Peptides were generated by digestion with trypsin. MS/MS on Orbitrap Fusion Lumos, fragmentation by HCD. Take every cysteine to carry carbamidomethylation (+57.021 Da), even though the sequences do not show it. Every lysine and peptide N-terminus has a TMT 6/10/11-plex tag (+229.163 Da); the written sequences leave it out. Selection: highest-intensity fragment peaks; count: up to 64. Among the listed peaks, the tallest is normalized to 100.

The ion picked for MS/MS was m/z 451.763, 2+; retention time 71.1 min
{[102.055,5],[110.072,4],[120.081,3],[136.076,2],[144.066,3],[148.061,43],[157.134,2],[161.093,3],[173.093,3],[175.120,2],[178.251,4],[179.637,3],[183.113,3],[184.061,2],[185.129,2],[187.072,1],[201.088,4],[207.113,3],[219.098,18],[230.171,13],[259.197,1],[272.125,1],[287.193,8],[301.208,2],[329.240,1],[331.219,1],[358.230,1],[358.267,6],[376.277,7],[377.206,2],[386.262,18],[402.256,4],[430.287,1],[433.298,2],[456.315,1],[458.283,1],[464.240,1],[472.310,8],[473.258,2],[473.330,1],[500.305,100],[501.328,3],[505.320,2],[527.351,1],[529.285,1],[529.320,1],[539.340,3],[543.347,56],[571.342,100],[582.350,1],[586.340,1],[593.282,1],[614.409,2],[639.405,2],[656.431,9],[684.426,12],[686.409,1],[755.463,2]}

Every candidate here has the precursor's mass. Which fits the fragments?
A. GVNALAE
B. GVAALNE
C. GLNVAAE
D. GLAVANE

A

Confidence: almost certain
Identified fragments:
- immonium E, 102.055
- y1, 148.061
- AL-CO internal, 157.134
- AL internal, 185.129
- y2-H2O, 201.088
- y2, 219.098
- tag ion, 230.171
- a1, 259.197
- b1, 287.193
- a2, 358.267
- b2, 386.262
- a3, 472.310
- b3, 500.305
- a4, 543.347
- b4, 571.342
- a5, 656.431
- b5, 684.426
- b6, 755.463